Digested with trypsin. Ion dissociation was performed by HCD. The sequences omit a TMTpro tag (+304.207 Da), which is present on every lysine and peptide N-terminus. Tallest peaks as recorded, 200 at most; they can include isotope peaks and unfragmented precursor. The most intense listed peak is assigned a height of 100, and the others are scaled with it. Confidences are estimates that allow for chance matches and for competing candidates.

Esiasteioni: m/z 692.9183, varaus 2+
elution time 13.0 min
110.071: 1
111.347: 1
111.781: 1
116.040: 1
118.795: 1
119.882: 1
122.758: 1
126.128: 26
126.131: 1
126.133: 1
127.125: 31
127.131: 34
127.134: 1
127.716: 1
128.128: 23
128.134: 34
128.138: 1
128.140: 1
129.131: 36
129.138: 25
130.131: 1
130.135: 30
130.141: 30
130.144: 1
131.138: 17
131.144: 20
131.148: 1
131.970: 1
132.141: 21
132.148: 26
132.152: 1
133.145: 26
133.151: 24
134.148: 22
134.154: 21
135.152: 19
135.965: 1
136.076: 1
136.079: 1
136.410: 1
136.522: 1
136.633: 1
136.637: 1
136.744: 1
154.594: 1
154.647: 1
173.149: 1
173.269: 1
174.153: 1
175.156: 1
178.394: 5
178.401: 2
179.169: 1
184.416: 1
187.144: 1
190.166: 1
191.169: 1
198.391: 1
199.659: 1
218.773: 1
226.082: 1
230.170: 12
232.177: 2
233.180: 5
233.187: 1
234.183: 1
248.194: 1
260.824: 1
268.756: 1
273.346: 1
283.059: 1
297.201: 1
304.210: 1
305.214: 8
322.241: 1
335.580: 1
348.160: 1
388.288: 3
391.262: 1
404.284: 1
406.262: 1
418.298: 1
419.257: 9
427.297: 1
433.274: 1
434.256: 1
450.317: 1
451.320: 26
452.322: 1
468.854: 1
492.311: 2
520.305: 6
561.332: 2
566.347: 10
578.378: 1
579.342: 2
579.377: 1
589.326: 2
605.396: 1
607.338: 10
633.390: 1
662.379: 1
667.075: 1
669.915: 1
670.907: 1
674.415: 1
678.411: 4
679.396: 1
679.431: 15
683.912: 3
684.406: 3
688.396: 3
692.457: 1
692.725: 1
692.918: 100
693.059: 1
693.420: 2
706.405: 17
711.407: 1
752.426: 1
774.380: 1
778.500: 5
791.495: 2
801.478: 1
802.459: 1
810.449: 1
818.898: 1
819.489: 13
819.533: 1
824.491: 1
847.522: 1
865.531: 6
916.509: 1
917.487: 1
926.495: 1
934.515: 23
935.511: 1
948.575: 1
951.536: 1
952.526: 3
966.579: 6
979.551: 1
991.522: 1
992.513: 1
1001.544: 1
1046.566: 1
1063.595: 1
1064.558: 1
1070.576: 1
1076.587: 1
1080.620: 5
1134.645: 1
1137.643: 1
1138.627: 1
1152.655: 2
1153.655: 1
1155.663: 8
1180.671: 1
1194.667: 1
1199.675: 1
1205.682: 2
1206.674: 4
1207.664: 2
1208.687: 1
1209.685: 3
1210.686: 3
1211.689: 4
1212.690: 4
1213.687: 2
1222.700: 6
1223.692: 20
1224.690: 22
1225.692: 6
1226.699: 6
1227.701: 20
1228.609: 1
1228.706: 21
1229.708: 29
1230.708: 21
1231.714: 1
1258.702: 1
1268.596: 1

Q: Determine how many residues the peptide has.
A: The peptide has 7 residues.

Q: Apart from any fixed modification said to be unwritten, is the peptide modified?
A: No, none to report.

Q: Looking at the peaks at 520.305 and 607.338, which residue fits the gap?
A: Observed difference: 87.033. Matching residue: serine (S). Residue mass: 87.032.

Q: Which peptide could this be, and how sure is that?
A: NTSVIDK
Certainty: confident
Runners-up: none found

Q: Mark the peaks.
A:
reporter ion 126.128
reporter ion 126.131
reporter ion 126.133
reporter ion 127.125
reporter ion 127.131
reporter ion 127.134
reporter ion 128.128
reporter ion 128.134
reporter ion 128.138
reporter ion 128.140
reporter ion 129.131
reporter ion 129.138
reporter ion 130.131
reporter ion 130.135
reporter ion 130.141
reporter ion 130.144
reporter ion 131.138
reporter ion 131.144
reporter ion 131.148
reporter ion 132.141
reporter ion 132.148
reporter ion 132.152
reporter ion 133.145
reporter ion 133.151
reporter ion 134.148
reporter ion 134.154
reporter ion 135.152
intact tag 305.214
a1 391.262
b1 419.257
y5(2+) 433.274
y1 451.320
y1 M+1 452.322
a2 492.311
b2 520.305
y2 566.347
a3 579.342
b3-H2O 589.326
b3 607.338
a4 678.411
y3 679.431
parent-H2O(2+) 683.912
parent-NH3(2+) 684.406
b4-H2O 688.396
parent(2+) 692.918
parent(2+) M+1 693.420
b4 706.405
y4 778.500
a5 791.495
b5-H2O 801.478
b5-NH3 802.459
b5 819.489
y5-H2O 847.522
y5 865.531
b6-H2O 916.509
b6-NH3 917.487
b6 934.515
b6 M+1 935.511
y6-H2O 948.575
y6 966.579

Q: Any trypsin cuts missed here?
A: There are none.

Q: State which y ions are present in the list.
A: y1, y2, y3, y4, y5 and y6.